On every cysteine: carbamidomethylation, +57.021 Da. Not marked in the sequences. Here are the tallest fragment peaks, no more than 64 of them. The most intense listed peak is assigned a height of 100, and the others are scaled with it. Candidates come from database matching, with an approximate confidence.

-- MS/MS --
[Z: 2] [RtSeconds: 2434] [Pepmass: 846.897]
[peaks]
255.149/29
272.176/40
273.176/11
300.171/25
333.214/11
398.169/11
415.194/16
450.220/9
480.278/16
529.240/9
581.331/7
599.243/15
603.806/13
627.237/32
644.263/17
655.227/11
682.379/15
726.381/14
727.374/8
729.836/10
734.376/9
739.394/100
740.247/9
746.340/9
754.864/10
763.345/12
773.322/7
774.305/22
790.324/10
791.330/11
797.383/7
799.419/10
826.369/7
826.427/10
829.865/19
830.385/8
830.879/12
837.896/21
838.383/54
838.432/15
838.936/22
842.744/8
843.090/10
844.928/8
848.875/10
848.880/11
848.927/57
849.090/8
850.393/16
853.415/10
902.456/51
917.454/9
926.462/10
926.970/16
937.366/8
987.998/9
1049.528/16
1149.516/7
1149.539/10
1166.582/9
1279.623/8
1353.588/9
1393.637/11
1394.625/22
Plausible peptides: {"WLDNDFYGTTFSVK": "99%"}
Calculated mass: 1691.7831 Da
Matched intensity: 48%
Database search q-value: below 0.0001
Stretches of unproven order: W1-L2, S12-K14
Fragment annotation: y7 at 739.394, precursor-NH3^2 at 838.383, y8 at 902.456, a2 at 272.176, b5-NH3 at 627.237, b2 at 300.171, b6-NH3 at 774.305, precursor-H2O^2 at 837.896, b5 at 644.263, y9 at 1049.528, y4 at 480.278, b3 at 415.194, y6 at 682.379, a6 at 763.345, y3 at 333.214, b6 at 791.330, y12 at 1393.637, b4 at 529.240, b7-NH3 at 937.366, y5 at 581.331, b6-H2O at 773.322

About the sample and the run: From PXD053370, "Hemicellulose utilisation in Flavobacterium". This sample is of Flavobacterium sp. F52 origin. The sample: strain: DSM2064 (UW101); material: whole cells; medium: minimal A medium with xyloglucan. Enzyme: trypsin. Note that the instrument was Orbitrap Fusion.